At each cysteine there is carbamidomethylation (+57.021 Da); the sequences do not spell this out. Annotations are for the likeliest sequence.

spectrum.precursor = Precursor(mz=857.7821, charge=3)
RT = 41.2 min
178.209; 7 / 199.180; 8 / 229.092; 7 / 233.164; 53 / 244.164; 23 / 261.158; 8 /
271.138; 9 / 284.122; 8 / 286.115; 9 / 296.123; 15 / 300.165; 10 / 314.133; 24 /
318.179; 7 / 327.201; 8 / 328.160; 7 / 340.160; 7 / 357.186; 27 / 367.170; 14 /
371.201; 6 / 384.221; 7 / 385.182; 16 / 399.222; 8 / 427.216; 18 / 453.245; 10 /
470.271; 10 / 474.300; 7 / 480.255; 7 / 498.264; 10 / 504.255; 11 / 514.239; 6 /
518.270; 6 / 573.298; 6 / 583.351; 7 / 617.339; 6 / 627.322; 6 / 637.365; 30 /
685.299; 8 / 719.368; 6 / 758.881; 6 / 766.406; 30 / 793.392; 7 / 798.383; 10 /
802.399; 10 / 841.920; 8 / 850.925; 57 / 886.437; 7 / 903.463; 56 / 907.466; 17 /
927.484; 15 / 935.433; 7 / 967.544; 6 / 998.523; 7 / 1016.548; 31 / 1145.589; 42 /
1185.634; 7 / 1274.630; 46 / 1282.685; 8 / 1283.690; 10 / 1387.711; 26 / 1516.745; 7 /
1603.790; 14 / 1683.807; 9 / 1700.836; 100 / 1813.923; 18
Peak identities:
474.30,y4
637.37,y5
766.41,y6
903.46,y7
1016.55,y8
1145.59,y9
573.30,y9++
1274.63,y10
1387.71,y11
1516.75,y12
758.88,y12++
1603.79,y13
802.40,y13++
1700.84,y14
850.93,y14++
1813.92,y15
907.47,y15++
261.16,b2
318.18,b3
886.44,y7-NH3
793.39,y13-H2O++
1683.81,y14-NH3
841.92,y14-H2O++
300.17,b3-H2O
357.19,b4-H2O
627.32,b8-H2O
233.16,a2
229.09,internal-GGGG
271.14,internal-GGGV
296.12,internal-PSE-H2O
314.13,internal-PSE
327.20,internal-GGVI
427.22,internal-LPSE
685.30,internal-PSEIEE
Suggested sequence: IFGGGGGVILPSEIEELHEYGITR[Dimethyl] - highly likely, 85%
Modifications: dimethylation on R24; Monoisotopic mass: 2570.3381 Da; Backbone bonds with an ion: 14 of 23; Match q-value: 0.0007; From protein: Fused isobutyryl-CoA mutase (icmF, A5FHG1); Protein's organism: Flavobacterium johnsoniae

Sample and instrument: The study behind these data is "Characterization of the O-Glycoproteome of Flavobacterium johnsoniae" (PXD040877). This sample is of Flavobacterium johnsoniae UW101 origin. The digesting enzyme was trypsin. Acquisition instrument: Orbitrap Fusion Lumos.